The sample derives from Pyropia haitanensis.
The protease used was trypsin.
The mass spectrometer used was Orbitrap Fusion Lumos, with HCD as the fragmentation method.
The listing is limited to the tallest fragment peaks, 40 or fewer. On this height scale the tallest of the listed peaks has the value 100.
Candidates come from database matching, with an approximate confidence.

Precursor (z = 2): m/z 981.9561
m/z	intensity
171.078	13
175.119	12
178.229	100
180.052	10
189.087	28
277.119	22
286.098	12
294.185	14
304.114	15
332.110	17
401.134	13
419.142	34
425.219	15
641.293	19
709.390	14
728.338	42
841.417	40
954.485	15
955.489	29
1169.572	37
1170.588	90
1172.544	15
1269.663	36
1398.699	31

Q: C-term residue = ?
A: K, lysine.

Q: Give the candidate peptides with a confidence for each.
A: STDDFEVSQILSTDMFK
Reliability: very strong, 99%

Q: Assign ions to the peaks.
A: 171.078 is b2-H2O, 189.087 is b2, 277.119 is internal-FE, 294.185 is y2, 304.114 is b3, 332.110 is internal-TDD, 401.134 is b4-H2O, 419.142 is b4, 425.219 is y3, 641.293 is y5, 728.338 is y6, 841.417 is y7, 954.485 is y8, 1169.572 is y10

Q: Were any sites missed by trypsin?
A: The peptide contains none.

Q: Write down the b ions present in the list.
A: b2, b3 and b4.

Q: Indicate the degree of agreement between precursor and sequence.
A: The calculated m/z comes out at 981.9537, for an error of +2.5 ppm.

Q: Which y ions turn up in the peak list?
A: y2, y3, y5, y6, y7, y8 and y10.